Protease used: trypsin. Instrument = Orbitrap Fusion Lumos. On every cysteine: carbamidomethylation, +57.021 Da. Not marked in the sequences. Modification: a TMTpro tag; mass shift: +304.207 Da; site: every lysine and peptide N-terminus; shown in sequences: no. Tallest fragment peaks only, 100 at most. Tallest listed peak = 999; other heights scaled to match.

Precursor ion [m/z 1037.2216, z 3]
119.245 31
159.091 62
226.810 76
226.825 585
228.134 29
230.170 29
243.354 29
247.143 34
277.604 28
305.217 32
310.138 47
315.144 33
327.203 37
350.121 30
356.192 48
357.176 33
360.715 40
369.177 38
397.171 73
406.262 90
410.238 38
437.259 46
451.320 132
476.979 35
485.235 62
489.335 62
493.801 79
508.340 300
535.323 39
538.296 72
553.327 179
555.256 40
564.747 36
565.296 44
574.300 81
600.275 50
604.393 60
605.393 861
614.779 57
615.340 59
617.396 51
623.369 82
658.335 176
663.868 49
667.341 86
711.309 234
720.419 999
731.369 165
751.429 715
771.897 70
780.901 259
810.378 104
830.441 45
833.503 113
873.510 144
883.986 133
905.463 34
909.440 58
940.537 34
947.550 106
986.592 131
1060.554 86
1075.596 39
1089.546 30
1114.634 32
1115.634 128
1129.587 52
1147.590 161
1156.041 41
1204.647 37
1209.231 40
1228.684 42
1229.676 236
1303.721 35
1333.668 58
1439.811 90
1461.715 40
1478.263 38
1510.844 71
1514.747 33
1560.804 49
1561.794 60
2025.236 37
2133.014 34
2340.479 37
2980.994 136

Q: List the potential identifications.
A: TFPTPPDSWQVVFVEQNLPDGK
Chance of being right: 0.99

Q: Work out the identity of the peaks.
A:
159.091 → immonium W
310.138 → int PPD
327.203 → int QVV
356.192 → int QNL
357.176 → int VEQ
360.715 → y4++
397.171 → int PPDS
406.262 → b1
451.320 → y1
485.235 → int EQNL
508.340 → y2
535.323 → b2-H2O
538.296 → y7++
553.327 → b2
623.369 → y3
711.309 → int PPDSWQ
720.419 → y4
751.429 → b4
833.503 → y5
947.550 → y6
1060.554 → b7
1075.596 → y7
1129.587 → b8-H2O
1147.590 → b8
1204.647 → y8
1303.721 → y9
1333.668 → b9
1461.715 → b10
1560.804 → b11
1561.794 → b11 isotope

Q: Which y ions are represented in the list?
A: y1, y2, y3, y4, y5, y6, y7, y8 and y9.